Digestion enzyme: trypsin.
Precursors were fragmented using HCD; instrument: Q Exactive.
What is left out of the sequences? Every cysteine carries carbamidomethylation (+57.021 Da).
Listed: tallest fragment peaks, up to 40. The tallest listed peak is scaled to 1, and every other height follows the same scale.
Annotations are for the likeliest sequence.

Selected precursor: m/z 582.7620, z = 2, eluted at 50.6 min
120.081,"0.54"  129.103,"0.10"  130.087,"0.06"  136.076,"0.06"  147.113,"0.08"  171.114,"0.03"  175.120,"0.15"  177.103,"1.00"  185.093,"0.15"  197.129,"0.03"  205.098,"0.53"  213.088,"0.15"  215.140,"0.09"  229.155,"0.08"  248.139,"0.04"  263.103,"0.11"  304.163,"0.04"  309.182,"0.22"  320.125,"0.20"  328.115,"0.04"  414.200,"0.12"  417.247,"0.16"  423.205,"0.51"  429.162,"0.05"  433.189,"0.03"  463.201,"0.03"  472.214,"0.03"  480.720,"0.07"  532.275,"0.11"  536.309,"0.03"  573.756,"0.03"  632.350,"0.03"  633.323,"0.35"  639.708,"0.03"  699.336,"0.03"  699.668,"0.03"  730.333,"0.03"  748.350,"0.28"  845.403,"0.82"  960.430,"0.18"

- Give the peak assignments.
  y1	175.120
y2	304.163
y3	417.247
y4	532.275
y5	633.323
y6	748.350
y7	845.403
y7++	423.205
y8	960.430
y8++	480.720
b2	205.098
b3	320.125
y6-H2O	730.333
y7-H2O++	414.200
a2	177.103
precursor-H2O++	573.756
internal DP-CO	185.093
internal DP	213.088
internal FD	263.103
internal DPD	328.115
internal DPDT	429.162
immonium F	120.081

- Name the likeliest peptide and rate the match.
  GFDPDTDLER (prob. 99%)

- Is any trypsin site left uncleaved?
  There are none.

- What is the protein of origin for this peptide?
  4-hydroxy-3-methylbut-2-enyl diphosphate reductase (AXG93_4874s1370, A0A176WHG2), residues 311 to 320.

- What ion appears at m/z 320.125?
  The identity of the m/z 320.125 peak is b3: the first 3 residues (GFD), charge 1+.

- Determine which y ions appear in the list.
  y1, y2, y3, y4, y5, y6, y7 and y8.